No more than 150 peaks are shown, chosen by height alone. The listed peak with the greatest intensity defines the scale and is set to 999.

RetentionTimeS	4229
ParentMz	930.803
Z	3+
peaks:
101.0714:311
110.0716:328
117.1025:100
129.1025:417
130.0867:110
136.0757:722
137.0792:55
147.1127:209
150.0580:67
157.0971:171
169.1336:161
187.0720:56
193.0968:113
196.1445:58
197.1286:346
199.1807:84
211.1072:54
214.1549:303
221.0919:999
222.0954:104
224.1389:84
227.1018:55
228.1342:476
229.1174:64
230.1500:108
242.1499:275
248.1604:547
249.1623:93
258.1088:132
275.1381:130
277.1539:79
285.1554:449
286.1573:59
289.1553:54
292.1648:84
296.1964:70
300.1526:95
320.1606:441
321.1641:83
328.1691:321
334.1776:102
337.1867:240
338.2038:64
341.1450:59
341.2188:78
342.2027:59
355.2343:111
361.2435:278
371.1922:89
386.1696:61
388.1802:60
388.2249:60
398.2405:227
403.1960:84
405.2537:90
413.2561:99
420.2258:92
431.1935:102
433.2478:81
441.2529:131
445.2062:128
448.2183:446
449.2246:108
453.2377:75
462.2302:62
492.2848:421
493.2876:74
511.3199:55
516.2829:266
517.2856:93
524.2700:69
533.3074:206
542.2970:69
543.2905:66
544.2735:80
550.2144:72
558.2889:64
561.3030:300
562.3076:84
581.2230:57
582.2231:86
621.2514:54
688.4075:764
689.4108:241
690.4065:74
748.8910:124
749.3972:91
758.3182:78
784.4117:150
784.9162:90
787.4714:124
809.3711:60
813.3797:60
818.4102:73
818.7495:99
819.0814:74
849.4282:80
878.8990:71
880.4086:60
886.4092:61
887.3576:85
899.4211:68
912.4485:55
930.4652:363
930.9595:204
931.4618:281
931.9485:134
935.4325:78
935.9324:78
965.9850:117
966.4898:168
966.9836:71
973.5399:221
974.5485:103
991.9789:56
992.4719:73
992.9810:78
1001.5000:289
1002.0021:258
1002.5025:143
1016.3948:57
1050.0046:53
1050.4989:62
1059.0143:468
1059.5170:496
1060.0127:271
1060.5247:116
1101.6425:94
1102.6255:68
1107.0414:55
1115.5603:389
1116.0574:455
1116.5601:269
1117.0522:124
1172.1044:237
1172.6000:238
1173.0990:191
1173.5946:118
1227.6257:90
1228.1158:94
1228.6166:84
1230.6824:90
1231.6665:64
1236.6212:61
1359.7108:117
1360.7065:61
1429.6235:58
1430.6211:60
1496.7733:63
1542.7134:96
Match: YGVQLIDAAYEAHEEKGEVPVMITK
Est. probability: 0.99
Mods: none; Molecular formula: C125H196N30O40S; Intensity explained: 75%; Cleavages seen: 19 of 24; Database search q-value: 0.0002; Neutral mass: 2789.387 Da; Residues the ladder does not order: Y1-G2, A9-E11, G17-E18, P20-V21
Matched peaks:
147.1127 → y1
248.1604 → y2
361.2435 → y3
492.2848 → y4
688.4075 → y6
787.4714 → y7
973.5399 → y9
1101.6425 → y10
1230.6824 → y11
1359.7108 → y12
1496.7733 → y13
748.8910 → y13(2+)
784.4117 → y14(2+)
965.9850 → y17(2+)
1001.5000 → y18(2+)
1059.0143 → y19(2+)
1115.5603 → y20(2+)
1172.1044 → y21(2+)
221.0919 → b2
320.1606 → b3
448.2183 → b4
561.3030 → b5
129.1025 → y1-18
130.0867 → y1-17
230.1500 → y2-18
1050.0046 → y19-18(2+)
1227.6257 → y22-17(2+)
431.1935 → b4-17
543.2905 → b5-18
544.2735 → b5-17
1542.7134 → b14-18
193.0968 → a2
292.1648 → a3
420.2258 → a4
533.3074 → a5
157.0971 → int. GV
169.1336 → int. VP-28
187.0720 → int. DA
197.1286 → int. VP
214.1549 → int. QL-28
228.1342 → int. VQ
229.1174 → int. ID
242.1499 → int. QL
258.1088 → int. DAA
285.1554 → int. GVQ
296.1964 → int. VPV
300.1526 → int. IDA
328.1691 → int. PVM
341.2188 → int. VQL
342.2027 → int. LID
355.2343 → int. QLI
371.1922 → int. IDAA
398.2405 → int. GVQL
441.2529 → int. PVMI
542.2970 → int. PVMIT
101.0714 → immonium Q
110.0716 → immonium H
136.0757 → immonium Y
137.0792 → immonium Y+i
222.0954 → b2+i
249.1623 → y2+i
286.1573 → int. GVQ+i
321.1641 → b3+i
449.2246 → b4+i
493.2876 → y4+i
562.3076 → b5+i
689.4108 → y6+i
749.3972 → y13(2+)+i
784.9162 → y14(2+)+i
966.4898 → y17(2+)+i
966.9836 → y17(2+)+2i
974.5485 → y9+i
1002.0021 → y18(2+)+i
1002.5025 → y18(2+)+2i
1050.4989 → y19-18(2+)+i
1059.5170 → y19(2+)+i
1060.0127 → y19(2+)+2i
1116.0574 → y20(2+)+i
1116.5601 → y20(2+)+2i
1117.0522 → y20(2+)+3i
1172.6000 → y21(2+)+i
1173.0990 → y21(2+)+2i
1173.5946 → y21(2+)+3i
1360.7065 → y12+i

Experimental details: Proteolysis: trypsin. Acquisition details: instrument Q Exactive HF, fragmentation HCD.